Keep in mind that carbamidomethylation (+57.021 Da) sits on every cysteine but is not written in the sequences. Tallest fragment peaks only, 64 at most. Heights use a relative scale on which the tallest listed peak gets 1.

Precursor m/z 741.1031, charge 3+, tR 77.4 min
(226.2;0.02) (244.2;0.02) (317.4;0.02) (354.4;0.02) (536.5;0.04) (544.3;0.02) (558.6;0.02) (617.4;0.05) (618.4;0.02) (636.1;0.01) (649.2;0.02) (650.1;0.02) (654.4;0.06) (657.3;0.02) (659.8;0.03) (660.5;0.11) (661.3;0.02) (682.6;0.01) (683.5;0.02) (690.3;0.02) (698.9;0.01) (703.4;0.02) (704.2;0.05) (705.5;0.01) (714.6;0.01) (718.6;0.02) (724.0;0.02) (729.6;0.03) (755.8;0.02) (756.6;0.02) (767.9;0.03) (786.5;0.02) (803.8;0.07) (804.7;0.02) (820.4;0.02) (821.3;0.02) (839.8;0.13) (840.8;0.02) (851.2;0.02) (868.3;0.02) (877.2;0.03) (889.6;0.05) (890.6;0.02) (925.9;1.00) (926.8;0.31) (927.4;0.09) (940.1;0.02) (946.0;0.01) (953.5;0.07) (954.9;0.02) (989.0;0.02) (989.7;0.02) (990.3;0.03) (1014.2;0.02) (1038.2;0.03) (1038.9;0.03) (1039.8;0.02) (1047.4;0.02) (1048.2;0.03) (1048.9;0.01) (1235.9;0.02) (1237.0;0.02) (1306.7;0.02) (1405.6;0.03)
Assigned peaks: b3-H2O (226.2) | b3 (244.2) | b4-H2O (354.4) | y12++ (649.2) | y18+++ (660.5) | b16++ (839.8) | y16++ (877.2) | y17++ (925.9) | b18++ (953.5) | b19++ (989.0)
Top candidate: GADKPIELTIVRDVVAVQAVK (confidence 0.99)
Elemental formula: C99H173N27O30
Precursor mass error: +1.5 ppm
Residues the ladder does not order: G1-D3, I6-T9, I10-A16, V17-Q18, V20-K21

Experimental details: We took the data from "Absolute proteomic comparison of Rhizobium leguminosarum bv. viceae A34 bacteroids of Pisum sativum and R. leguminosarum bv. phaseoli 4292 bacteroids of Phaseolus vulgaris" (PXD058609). Sample conditions: material: root nodule bacteroids. For digestion, trypsin was used. Which instrument and fragmentation? LTQ Orbitrap and CID. Expect fragment mass errors of up to 0.5 m/z.